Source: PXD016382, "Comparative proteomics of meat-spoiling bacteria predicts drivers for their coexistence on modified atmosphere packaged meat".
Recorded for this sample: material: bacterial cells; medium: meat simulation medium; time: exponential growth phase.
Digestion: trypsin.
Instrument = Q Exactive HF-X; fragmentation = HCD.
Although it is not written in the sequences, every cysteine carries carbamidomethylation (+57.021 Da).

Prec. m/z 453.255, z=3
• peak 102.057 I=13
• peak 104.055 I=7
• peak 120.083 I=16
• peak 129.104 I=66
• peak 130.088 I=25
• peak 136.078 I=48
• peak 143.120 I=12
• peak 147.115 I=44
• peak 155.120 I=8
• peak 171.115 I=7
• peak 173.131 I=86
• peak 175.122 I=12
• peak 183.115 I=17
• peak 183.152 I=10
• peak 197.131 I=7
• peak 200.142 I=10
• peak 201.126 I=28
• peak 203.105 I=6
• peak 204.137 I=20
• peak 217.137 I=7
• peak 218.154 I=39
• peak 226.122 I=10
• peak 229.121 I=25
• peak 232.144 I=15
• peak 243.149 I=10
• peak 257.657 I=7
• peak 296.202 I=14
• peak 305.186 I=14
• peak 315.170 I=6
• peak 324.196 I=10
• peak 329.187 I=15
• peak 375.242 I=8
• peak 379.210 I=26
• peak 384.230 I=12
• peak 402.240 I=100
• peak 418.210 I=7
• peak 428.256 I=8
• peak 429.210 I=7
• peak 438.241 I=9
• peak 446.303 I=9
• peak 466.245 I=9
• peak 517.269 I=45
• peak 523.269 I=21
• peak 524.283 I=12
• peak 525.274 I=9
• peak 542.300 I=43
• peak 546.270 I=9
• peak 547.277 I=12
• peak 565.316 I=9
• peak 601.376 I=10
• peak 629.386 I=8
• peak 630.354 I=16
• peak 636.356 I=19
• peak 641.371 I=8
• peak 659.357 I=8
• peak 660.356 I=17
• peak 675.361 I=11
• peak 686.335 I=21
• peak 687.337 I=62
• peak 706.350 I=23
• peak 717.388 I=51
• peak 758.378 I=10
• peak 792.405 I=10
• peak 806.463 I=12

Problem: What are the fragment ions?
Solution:
y1 +K: 147.115
y2 +G: 204.137
y3 +T: 305.186
y4 +P: 402.240
y5 +D: 517.269
y6 +I: 630.354
y7 +S: 717.388
b2 +NK: 243.149
b4 +EG: 429.210
b5 +L: 542.300
b6 +V: 641.371
y1-H2O: 129.104
y1-NH3: 130.088
y4-H2O: 384.230
b2-NH3: 226.122
b5-NH3: 525.274
internal KEG: 315.170
internal KEGL: 428.256
Imm-E: 102.057

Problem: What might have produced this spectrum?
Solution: NKEGLVSIDPTGK
Reliability: 0.99
Alternatives: none close

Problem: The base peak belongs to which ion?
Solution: The signal at m/z 402.240 is annotated y4: the last 4 residues (PTGK), charge 1+.